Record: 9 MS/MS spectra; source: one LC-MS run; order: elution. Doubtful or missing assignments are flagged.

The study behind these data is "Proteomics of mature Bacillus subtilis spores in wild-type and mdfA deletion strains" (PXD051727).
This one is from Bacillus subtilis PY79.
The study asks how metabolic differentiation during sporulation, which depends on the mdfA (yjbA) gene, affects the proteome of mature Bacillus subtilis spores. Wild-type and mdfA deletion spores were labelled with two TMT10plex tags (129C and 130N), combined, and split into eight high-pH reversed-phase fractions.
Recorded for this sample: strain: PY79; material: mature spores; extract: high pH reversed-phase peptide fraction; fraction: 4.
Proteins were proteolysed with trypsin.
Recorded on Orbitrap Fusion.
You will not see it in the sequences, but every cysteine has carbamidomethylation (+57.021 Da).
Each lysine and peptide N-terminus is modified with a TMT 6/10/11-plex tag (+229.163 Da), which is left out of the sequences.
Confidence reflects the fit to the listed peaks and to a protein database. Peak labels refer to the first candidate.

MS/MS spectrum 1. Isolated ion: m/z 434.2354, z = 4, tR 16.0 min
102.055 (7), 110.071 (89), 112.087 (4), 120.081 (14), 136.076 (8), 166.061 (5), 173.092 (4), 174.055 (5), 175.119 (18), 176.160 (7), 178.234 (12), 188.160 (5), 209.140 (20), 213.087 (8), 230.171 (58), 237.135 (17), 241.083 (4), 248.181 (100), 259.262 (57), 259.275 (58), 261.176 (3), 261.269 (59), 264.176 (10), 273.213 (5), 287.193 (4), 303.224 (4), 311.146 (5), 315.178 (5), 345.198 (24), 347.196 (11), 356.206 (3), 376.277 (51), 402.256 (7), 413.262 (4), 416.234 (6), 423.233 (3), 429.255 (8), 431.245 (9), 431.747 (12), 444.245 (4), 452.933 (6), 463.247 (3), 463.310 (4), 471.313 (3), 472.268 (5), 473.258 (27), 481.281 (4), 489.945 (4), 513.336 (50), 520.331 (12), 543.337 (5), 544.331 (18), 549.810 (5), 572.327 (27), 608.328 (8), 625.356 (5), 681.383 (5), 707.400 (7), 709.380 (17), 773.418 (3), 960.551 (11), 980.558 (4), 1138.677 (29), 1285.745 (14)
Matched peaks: none made
Possible peptides: no reliable match

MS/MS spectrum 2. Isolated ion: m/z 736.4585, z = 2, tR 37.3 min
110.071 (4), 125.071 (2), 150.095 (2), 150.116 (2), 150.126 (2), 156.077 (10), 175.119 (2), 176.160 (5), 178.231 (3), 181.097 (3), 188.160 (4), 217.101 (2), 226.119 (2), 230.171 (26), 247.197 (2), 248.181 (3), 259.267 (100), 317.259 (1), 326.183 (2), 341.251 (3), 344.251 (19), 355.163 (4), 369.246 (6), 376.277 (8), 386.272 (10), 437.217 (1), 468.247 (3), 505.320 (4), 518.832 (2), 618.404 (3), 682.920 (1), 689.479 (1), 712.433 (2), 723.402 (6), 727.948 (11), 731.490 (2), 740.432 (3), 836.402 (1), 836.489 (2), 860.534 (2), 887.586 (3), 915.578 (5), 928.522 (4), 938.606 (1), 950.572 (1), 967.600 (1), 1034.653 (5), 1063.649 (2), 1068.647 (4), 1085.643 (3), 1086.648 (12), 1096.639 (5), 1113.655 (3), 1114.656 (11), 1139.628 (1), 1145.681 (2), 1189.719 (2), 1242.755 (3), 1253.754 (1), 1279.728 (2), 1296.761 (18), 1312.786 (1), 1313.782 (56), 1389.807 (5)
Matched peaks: 376.277 = y1+, 505.320 = y2+, 618.404 = y3+, 731.490 = y4+, 860.534 = y5+, 1085.643 = y7+, 386.272 = b1+, 740.432 = b4+, 723.402 = b4-NH3+, 836.489 = b5-NH3+, 712.433 = a4+, 230.171 = tag ion, 1086.648 = y7+ isotope
Possible peptides:
1. RPQELIEK via the M+1 peak, probability 90%
Organism: Bacillus subtilis

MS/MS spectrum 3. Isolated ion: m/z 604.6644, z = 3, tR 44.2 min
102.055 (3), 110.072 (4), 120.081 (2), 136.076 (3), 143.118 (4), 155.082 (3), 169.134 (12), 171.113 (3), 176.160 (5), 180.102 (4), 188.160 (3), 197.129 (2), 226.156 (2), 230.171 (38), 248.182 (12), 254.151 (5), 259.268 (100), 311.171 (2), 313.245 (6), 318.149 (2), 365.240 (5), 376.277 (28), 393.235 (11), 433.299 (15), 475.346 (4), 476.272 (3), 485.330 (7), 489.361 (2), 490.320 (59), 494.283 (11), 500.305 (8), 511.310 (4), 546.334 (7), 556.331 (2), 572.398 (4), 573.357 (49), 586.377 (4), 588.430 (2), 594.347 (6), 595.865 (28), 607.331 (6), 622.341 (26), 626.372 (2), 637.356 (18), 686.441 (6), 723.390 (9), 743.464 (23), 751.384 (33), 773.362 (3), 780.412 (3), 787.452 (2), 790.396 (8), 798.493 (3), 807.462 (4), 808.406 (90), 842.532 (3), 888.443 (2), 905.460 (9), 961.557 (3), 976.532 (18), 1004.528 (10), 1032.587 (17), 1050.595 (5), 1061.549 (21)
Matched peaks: 376.277 = y1+, 433.299 = y2+, 490.320 = y3+, 637.356 = y4+, 807.462 = y6+, 393.235 = b1+, 494.283 = b2+, 622.341 = b3+, 751.384 = b4+, 808.406 = b5+, 905.460 = b6+, 1004.528 = b7+, 1061.549 = b8+, 573.357 = y4-CH4SO+, 686.441 = y5-CH4SO+, 743.464 = y6-CH4SO+, 842.532 = y7-CH4SO+, 476.272 = b2-H2O+, 790.396 = b5-H2O+, 365.240 = a1+, 594.347 = a3+, 723.390 = a4+, 780.412 = a5+, 976.532 = a7+, 143.118 = int GL-CO, 155.082 = int GP, 169.134 = int PV-CO, 171.113 = int GL, 197.129 = int PV, 254.151 = int GPV, 311.171 = int GPVG, 318.149 = int GLM(ox), 102.055 = E immonium, 136.076 = Y immonium, 230.171 = tag ion
Possible peptides:
1. YTQEGPVGLM(ox)GGK via the M+1 peak, probability 99%
Organism: Bacillus subtilis

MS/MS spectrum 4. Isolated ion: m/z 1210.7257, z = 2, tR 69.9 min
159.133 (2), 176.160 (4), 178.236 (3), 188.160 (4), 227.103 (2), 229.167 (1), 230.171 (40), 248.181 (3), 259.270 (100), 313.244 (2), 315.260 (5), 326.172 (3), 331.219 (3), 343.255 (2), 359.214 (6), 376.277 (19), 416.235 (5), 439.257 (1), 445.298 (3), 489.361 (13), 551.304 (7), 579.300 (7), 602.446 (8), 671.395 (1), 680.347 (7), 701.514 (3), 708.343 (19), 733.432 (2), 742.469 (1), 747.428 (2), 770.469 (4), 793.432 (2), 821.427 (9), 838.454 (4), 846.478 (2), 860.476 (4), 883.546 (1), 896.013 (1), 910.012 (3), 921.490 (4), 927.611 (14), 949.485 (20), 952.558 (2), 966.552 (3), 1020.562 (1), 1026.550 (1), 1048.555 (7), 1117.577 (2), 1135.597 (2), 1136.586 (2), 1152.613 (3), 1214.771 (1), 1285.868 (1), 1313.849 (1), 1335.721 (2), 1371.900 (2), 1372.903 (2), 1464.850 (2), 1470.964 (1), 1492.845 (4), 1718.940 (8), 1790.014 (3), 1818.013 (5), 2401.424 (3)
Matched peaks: 376.277 = y1+, 489.361 = y2+, 602.446 = y3+, 701.514 = y4+, 927.611 = y6+, 1371.900 = y8+, 1470.964 = y9+, 359.214 = b1+, 416.235 = b2+, 579.300 = b3+, 708.343 = b4+, 821.427 = b5+, 949.485 = b6+, 1048.555 = b7+, 1492.845 = b9+, 1718.940 = b11+, 1818.013 = b12+, 1117.577 = b8-H2O+, 331.219 = a1+, 551.304 = a3+, 680.347 = a4+, 793.432 = a5+, 921.490 = a6+, 1020.562 = a7+, 1464.850 = a9+, 1790.014 = a12+, 326.172 = int PEV, 439.257 = int PEVI, 671.395 = int SKPE, 230.171 = tag ion, 1372.903 = y8+ isotope
Possible peptides:
1. EGYELQVSKPEVIIK via the M+1 peak, probability 99%
Organism: Bacillus subtilis

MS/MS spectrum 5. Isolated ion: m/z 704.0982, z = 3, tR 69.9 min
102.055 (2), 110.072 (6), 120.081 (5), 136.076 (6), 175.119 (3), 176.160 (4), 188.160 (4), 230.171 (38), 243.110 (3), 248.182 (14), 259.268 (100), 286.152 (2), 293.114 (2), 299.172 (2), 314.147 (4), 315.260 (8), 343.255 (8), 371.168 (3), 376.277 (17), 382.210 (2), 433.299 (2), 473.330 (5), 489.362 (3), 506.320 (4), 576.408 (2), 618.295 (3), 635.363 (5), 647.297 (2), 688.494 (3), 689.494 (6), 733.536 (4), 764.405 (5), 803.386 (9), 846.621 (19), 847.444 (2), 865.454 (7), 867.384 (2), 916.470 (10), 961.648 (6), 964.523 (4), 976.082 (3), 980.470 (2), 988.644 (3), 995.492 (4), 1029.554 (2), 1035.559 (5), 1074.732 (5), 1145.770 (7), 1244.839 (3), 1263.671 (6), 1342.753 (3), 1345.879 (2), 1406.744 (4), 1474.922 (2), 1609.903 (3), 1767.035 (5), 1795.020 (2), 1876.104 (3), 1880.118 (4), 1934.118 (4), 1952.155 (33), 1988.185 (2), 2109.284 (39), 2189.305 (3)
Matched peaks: 376.277 = y1+, 733.536 = y2+, 846.621 = y3+, 961.648 = y4+, 1074.732 = y5+, 1145.770 = y6+, 1244.839 = y7+, 1345.879 = y8+, 1474.922 = y9+, 1767.035 = y11+, 343.255 = b1+, 506.320 = b2+, 635.363 = b3+, 764.405 = b4+, 865.454 = b5+, 964.523 = b6+, 1035.559 = b7+, 1263.671 = b9+, 847.444 = b5-H2O+, 315.260 = a1+, 2109.284 = parent+, 102.055 = E immonium, 136.076 = Y immonium, 230.171 = tag ion
Possible peptides:
1. IYEETVALDIKK via the M+1 peak, probability 99%
Organism: Bacillus subtilis

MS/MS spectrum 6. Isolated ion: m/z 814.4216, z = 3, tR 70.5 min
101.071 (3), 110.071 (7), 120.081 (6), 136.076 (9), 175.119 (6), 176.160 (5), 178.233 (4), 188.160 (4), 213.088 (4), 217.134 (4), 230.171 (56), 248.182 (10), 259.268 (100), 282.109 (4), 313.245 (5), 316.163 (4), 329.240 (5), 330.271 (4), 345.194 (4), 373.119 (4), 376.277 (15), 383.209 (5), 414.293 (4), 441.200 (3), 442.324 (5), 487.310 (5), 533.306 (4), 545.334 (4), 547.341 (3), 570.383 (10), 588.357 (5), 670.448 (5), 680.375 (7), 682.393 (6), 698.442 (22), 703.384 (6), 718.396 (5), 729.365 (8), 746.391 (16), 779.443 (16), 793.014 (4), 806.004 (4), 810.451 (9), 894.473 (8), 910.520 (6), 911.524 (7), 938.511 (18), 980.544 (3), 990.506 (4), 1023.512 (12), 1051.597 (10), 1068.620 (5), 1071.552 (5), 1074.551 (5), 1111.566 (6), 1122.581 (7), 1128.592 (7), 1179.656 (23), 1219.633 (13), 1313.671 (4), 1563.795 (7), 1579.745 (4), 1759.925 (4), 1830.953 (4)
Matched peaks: 414.293 = b2+, 545.334 = b3+, 682.393 = b4+, 810.451 = b5+, 938.511 = b6+, 1051.597 = b7+, 1179.656 = b8+, 910.520 = a6+, 101.071 = Q immonium, 110.071 = H immonium, 136.076 = Y immonium, 230.171 = tag ion, 911.524 = a6+ isotope
Possible peptides:
1. ALMHQQLQPILVENYQGND via the M+1 peak, probability 80%

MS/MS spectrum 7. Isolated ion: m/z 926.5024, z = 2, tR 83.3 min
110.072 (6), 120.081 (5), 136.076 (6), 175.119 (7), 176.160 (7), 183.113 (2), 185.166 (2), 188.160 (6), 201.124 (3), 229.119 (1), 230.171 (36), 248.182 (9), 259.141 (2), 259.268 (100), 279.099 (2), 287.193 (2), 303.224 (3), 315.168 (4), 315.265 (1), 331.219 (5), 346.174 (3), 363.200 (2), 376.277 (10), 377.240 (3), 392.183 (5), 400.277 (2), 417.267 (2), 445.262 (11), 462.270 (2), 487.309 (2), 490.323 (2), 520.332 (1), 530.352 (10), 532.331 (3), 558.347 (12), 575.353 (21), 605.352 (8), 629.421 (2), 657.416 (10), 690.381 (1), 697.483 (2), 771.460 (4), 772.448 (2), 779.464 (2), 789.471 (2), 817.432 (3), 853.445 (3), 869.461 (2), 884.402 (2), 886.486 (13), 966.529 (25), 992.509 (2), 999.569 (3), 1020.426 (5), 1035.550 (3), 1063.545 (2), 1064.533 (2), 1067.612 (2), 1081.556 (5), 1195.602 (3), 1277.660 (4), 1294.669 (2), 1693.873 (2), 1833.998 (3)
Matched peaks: 175.119 = y1+, 363.200 = y3+, 462.270 = y4+, 575.353 = y5+, 690.381 = y6+, 853.445 = y7+, 966.529 = y8+, 1081.556 = y9+, 1195.602 = y10+, 1294.669 = y11+, 331.219 = b1+, 445.262 = b2+, 558.347 = b3+, 657.416 = b4+, 771.460 = b5+, 886.486 = b6+, 999.569 = b7+, 1277.660 = b9+, 259.141 = y2-NH3+, 346.174 = y3-NH3+, 1063.545 = y9-H2O+, 1064.533 = y9-NH3+, 869.461 = b6-NH3+, 303.224 = a1+, 417.267 = a2+, 530.352 = a3+, 629.421 = a4+, 392.183 = int N(deam)IY, 136.076 = Y immonium, 230.171 = tag ion
Possible peptides:
1. TNLVNN(deam)IYN(deam)LVSTR, probability 99%
Organism: Bacillus subtilis

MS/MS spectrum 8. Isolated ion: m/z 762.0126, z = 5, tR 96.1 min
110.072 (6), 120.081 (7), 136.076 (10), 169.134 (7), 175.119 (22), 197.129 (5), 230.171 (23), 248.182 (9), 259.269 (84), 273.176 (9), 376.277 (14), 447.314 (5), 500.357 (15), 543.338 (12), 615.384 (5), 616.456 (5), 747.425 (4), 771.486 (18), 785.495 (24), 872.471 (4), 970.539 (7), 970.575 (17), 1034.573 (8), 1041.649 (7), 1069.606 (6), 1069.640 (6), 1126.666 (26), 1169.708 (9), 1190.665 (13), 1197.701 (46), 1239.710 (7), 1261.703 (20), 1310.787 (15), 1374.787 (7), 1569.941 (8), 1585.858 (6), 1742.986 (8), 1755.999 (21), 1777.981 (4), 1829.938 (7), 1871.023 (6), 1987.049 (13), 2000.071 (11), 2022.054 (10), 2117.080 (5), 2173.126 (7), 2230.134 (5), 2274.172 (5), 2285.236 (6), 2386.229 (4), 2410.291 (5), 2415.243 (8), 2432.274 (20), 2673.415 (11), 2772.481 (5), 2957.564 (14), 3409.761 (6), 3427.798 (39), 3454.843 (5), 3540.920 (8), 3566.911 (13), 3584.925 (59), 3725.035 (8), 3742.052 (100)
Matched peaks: 175.119 = y1+, 500.357 = y4+, 615.384 = y5+, 771.486 = y6+, 1569.941 = y14+, 1755.999 = y16+, 1871.023 = y17+, 2000.071 = y18+, 2432.274 = y22+, 2673.415 = y25+, 2772.481 = y26+, 2957.564 = y28+, 1034.573 = b5+, 1190.665 = b7+, 1261.703 = b8+, 1374.787 = b9+, 970.539 = y8-NH3+, 1069.606 = y9-NH3+, 1239.710 = y11-NH3+, 2415.243 = y22-NH3+, 785.495 = b3-CH4SO+, 970.575 = b5-CH4SO+, 1069.640 = b6-CH4SO+, 1126.666 = b7-CH4SO+, 1197.701 = b8-CH4SO+, 1310.787 = b9-CH4SO+, 1742.986 = b13-CH4SO+, 1987.049 = b15-CH4SO+, 2173.126 = b17-CH4SO+, 2274.172 = b18-CH4SO+, 3454.843 = b29-CH4SO+, 230.171 = tag ion
Possible peptides:
1. M(ox)KDANVGAIPVVDEDGETLVGIVTDRDLVLR with a sodium ion in place of a proton (+21.982 Da) (unlocalised), probability 40%

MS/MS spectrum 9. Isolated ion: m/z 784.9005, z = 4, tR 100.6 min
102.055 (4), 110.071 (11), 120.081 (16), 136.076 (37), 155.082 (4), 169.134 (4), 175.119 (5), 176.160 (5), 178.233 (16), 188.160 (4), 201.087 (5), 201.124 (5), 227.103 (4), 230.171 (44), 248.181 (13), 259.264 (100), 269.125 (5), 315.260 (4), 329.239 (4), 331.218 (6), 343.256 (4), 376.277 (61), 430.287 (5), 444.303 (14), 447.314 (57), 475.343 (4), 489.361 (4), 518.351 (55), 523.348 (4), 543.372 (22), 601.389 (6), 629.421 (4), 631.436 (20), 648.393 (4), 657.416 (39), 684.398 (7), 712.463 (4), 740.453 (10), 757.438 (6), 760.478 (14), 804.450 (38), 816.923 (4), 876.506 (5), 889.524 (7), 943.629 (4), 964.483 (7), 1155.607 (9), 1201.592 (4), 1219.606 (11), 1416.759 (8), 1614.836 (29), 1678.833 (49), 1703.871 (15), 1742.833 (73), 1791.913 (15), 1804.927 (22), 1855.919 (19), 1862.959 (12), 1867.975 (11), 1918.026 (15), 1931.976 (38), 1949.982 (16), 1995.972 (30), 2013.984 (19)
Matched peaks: 376.277 = y1+, 447.314 = y2+, 518.351 = y3+, 631.436 = y4+, 760.478 = y5+, 889.524 = y6+, 331.218 = b1+, 444.303 = b2+, 543.372 = b3+, 657.416 = b4+, 804.450 = b5+, 430.287 = y2-NH3+, 740.453 = b5-CH4SO+, 629.421 = a4+, 155.082 = int PG, 201.087 = int AE, 269.125 = int PGN, 102.055 = E immonium, 136.076 = Y immonium, 230.171 = tag ion
Possible peptides:
1. TLVNM(ox)PGNMLTATDLASYAEELAAK with a potassium ion in place of a proton (+37.956 Da); the site is not settled, probability 90%
Organism: Bacillus subtilis